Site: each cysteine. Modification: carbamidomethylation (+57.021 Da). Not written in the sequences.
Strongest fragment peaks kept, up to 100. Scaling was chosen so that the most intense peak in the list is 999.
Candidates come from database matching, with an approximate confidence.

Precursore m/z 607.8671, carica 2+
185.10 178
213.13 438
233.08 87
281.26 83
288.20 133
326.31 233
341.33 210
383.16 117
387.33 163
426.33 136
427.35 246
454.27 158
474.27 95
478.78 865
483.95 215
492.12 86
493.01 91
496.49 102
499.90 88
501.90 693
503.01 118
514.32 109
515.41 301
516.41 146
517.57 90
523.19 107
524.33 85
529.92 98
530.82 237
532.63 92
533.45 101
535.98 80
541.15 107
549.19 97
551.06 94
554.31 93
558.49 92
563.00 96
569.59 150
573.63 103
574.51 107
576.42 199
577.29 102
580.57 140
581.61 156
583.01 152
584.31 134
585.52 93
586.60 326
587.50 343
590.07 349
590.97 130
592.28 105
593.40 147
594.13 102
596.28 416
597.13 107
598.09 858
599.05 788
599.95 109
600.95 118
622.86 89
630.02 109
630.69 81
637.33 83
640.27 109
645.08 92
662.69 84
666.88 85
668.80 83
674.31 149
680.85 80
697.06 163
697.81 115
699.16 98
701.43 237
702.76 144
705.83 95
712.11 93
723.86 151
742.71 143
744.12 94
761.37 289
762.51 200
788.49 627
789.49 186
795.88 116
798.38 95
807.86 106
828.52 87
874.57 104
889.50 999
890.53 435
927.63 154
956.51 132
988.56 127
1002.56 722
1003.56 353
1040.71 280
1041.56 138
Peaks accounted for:
- y2+ +IR, 288.20
- y3+ +V, 387.33
- y4+ +Q, 515.41
- y5+ +A, 586.60
- y6+ +D, 701.43
- y7+ +S, 788.49
- y8+ +T, 889.50
- y9+ +I, 1002.56
- y9++, 501.90
- y10++ +L, 558.49
- b2+ +VL, 213.13
- b3+ +I, 326.31
- b4+ +T, 427.35
- b5+ +S, 514.32
- b8+ +DAQ, 828.52
- b9+ +V, 927.63
- b10+ +I, 1040.71
- y7+ isotope, 789.49
- y8+ isotope, 890.53
- y9+ isotope, 1003.56
- b10+ isotope, 1041.56
Top candidate: VLITSDAQVIR
Assignment confidence: 99%
Alternative assignments: none
Elemental formula: C53H95N15O17
Theoretical neutral mass: 1213.7030 Da
Mass error: +13.7 ppm
Share of listed intensity explained: 36%
Bond coverage: 10 of 10
Observed mass: 1213.720 Da
Residues whose order the peaks leave open: none

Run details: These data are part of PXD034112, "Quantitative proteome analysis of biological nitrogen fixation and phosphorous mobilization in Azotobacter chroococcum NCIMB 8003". Conditions of this sample: organism: Azotobacter chroococcum; strain: NCIMB 8003; material: cells. Enzyme: trypsin. Tandem mass spectra were obtained on Orbitrap Fusion by means of CID fragmentation. Fragment masses are of low resolution, good to about 0.5 m/z.